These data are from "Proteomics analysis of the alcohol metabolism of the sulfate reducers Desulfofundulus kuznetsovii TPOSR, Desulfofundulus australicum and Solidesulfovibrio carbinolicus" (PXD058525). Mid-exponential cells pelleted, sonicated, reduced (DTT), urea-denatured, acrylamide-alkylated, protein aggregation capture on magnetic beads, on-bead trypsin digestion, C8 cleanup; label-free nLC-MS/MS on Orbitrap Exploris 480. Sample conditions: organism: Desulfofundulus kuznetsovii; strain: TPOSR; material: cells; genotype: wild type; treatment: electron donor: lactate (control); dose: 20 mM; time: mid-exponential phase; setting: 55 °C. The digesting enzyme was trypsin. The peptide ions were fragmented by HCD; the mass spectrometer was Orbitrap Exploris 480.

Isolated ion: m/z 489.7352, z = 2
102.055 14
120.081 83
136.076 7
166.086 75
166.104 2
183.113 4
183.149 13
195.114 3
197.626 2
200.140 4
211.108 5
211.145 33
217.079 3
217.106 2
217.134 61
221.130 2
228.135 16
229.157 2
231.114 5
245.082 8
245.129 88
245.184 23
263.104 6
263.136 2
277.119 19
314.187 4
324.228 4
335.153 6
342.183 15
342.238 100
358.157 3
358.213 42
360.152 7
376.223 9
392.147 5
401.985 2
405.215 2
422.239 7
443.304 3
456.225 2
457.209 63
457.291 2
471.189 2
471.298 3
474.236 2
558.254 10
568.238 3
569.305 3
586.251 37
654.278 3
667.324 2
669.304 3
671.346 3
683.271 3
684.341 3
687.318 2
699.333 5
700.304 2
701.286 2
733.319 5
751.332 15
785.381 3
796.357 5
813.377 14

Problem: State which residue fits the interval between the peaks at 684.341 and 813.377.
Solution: The gap equals 129.036 and corresponds to glutamate (E), which has a residue mass of 129.043.

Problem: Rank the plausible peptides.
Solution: INPPFDEF
Chance of being right: 99%

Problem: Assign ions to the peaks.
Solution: 102.055 -> immonium E, 120.081 -> immonium F, 166.086 -> y1, 200.140 -> a2, 211.108 -> b2-NH3, 228.135 -> b2, 277.119 -> y2-H2O, 342.183 -> internal PPF, 392.147 -> y3-H2O, 405.215 -> b4-NH3, 422.239 -> b4, 456.225 -> internal NPPF, 457.209 -> internal PPFD, 569.305 -> b5, 586.251 -> internal PPFDE, 654.278 -> y5, 684.341 -> b6, 733.319 -> y6-H2O, 751.332 -> y6, 785.381 -> a7, 796.357 -> b7-NH3, 813.377 -> b7